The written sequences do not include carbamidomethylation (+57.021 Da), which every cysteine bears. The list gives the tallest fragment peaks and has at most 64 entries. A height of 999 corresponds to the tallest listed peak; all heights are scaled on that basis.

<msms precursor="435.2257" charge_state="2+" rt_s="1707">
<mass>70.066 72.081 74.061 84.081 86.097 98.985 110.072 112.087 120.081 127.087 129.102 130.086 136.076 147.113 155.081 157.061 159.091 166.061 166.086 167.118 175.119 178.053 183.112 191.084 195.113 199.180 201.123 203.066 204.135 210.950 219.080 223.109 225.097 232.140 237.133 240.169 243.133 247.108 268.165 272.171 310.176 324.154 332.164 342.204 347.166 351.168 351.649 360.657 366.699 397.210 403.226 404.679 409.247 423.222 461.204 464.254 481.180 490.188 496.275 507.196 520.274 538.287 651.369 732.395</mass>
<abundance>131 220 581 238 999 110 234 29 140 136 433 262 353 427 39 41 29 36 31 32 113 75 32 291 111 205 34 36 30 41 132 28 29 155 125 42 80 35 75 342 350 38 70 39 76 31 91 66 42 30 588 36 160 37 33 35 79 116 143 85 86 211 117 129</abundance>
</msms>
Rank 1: M[+15.9949]ALEVYK (confident, 99%)
Molecular formula: C39H64N8O12S; Calculated monoisotopic mass: 868.4364 Da; Mass error: +0.5 ppm; Explained intensity: 58%; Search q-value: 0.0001; Protein match: C4b-binding protein alpha chain (C4BPA, P04003); Location: 567-573; Species: Homo sapiens; Measured neutral mass: 868.437 Da; Order not fixed by the main ion series: M1-A2
Annotated peaks:
72.081 → immonium V
84.081 → immonium K-NH3
86.097 → immonium L/I
129.102 → y1-H2O
130.086 → y1-NH3
136.076 → immonium Y
147.113 → y1
155.081 → b2-CH4SO
191.084 → a2
219.080 → b2
243.133 → int. LE
268.165 → b3-CH4SO
310.176 → y2
332.164 → b3
342.204 → int. LEV
397.210 → b4-CH4SO
403.226 → parent-CH4SO²⁺
409.247 → y3
461.204 → b4
496.275 → b5-CH4SO
520.274 → y4-H2O
538.287 → y4
651.369 → y5

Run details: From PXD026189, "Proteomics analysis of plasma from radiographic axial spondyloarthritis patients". The sample was taken from Homo sapiens. Recorded for this sample: material: depleted plasma; treatment: adalimumab; clinical group: axial spondyloarthritis, responder. The digesting enzyme was trypsin. The mass spectrometer was Q Exactive HF.